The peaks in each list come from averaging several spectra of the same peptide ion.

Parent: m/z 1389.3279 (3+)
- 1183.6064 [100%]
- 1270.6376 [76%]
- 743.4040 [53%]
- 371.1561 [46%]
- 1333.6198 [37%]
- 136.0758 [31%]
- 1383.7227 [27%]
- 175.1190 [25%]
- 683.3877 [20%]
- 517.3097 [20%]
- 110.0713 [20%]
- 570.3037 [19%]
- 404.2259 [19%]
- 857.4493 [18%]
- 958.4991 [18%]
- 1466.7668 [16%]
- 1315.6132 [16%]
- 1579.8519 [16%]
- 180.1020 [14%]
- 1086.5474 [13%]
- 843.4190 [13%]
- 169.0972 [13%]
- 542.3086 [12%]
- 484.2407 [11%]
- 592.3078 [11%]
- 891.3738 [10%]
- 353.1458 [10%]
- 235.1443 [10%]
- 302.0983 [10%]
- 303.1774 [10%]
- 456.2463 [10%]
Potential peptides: {"YVIGHLC(cam)SSSTQPASDIYEDEGILM(ox)ISPGATNPELTQR": "90%"}
Modifications: carbamidomethylation on C7 and oxidation on M25; Chemical formula: C178H281N47O64S2; Monoisotopic mass: 4164.9620 Da; Matched intensity: 94%; Bonds covered: 15 of 37; Order not shown by the fragments: Y1-H5, S8-Q12, P13-M25, G29-A30, P33-E34
Explained peaks: y11 = 1183.6064 | y12 = 1270.6376 | y6 = 743.4040 | int PASD = 371.1561 | b12 = 1333.6198 | immonium Y = 136.0758 | y13 = 1383.7227 | y1 = 175.1190 | b6 = 683.3877 | y4 = 517.3097 | immonium H = 110.0713 | b5 = 570.3037 | y3 = 404.2259 | y7 = 857.4493 | y8 = 958.4991 | y14-CH4SO = 1466.7668 | b12-H2O = 1315.6132 | y15-CH4SO = 1579.8519 | y10 = 1086.5474 | b7 = 843.4190 | int PA = 169.0972 | a5 = 542.3086 | int PASDI = 484.2407 | y11^2 = 592.3078 | a2 = 235.1443 | int DEG = 302.0983 | y2 = 303.1774

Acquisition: The analysed material came from Escherichia coli. Ion dissociation was performed by HCD.